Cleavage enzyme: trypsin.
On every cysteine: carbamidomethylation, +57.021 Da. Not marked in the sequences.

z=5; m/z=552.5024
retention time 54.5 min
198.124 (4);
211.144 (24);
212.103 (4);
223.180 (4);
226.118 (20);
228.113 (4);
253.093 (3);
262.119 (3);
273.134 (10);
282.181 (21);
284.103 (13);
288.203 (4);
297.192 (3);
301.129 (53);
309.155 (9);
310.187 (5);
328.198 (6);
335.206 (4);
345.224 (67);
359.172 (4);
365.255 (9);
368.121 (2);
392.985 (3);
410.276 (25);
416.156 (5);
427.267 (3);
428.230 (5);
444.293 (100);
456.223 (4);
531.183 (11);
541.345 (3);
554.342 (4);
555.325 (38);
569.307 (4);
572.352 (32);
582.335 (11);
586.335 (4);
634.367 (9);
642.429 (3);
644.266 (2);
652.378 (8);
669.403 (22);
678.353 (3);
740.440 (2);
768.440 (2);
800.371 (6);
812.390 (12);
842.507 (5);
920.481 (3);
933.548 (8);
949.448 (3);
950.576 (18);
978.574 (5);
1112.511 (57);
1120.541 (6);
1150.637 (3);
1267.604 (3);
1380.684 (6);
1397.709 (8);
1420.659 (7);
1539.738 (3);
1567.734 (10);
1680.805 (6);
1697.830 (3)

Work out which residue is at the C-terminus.
Arginine [R].

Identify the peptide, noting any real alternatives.
1) YHDDIRPTNPPNFLKPLAPQVGLR (confidence 0.99)

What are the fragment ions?
y4: 444.293
y3: 345.224
b9: 1112.511
b2: 301.129
y5-NH3: 555.325
y5: 572.352
internal-KPLA: 410.276
internal-PL: 211.144
y6: 669.403
internal-PLA: 282.181
internal-PQ: 226.118
y9: 950.576
b4: 531.183
b13: 1567.734
a2: 273.134
internal-NPP: 309.155
y9-NH3: 933.548
y6-NH3: 652.378
b12: 1420.659
b6: 800.371
y3-NH3: 328.198
b14: 1680.805
b3: 416.156
internal-PPNF: 456.223
internal-PPNFL: 569.307
y6^2: 335.206
y2: 288.203
internal-PNF: 359.172
internal-PQ-CO: 198.124
internal-NP: 212.103
y8^2: 427.267
internal-HD: 253.093
a13: 1539.738
internal-NF: 262.119
internal-HDD: 368.121
b5: 644.266
y7: 740.440

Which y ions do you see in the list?
y2, y3, y4, y5, y6, y7, y8 and y9.

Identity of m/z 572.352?
Ion: y5. m/z: 572.352. Corresponds to the last 5 residues (QVGLR), charge 1+.

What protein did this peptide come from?
Kettin/titin-related protein (A0A5K4F288), residues 547 to 570; number of other genes with the same peptide: 1.